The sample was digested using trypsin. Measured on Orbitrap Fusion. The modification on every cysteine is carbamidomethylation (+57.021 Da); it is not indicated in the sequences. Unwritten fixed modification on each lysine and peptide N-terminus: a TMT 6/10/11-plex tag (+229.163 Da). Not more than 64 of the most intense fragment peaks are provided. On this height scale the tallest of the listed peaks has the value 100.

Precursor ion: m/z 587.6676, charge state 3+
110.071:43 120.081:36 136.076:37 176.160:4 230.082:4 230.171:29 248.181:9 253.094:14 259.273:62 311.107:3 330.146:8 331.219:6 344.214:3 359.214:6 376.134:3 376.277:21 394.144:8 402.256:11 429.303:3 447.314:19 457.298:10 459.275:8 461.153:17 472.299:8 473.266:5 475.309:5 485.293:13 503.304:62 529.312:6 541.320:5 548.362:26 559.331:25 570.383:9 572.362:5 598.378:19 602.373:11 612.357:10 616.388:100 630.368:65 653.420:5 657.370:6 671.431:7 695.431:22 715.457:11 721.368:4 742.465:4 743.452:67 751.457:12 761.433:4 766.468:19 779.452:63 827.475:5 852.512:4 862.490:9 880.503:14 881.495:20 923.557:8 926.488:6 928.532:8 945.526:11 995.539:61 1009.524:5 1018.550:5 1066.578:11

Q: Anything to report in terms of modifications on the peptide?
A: None to report.

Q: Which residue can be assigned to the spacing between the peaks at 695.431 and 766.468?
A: The residue matching the gap of 71.037 is alanine (A), residue mass 71.037.

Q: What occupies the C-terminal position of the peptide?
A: Lysine, i.e. K.

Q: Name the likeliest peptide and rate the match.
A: ELSALHDAFTAK - 0.99

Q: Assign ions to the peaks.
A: b5 at 743.452, b4 at 630.368, b7 at 995.539, Imm-H at 110.071, Imm-F at 120.081, intact tag at 230.171, y3 at 548.362, b3 at 559.331, y4 at 695.431, y1 at 376.277, y6 at 881.495, y5 at 766.468, y2 at 447.314, HD internal at 253.094, b6 at 880.503, a5 at 715.457, a4 at 602.373, b8 at 1066.578, b4-H2O at 612.357, b2 at 472.299, a1 at 331.219, b1 at 359.214, y7 at 1018.550, b3-H2O at 541.320, a6 at 852.512, y2-H2O at 429.303

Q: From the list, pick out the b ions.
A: b1, b2, b3, b4, b5, b6, b7 and b8.

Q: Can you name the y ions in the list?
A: y1, y2, y3, y4, y5, y6 and y7.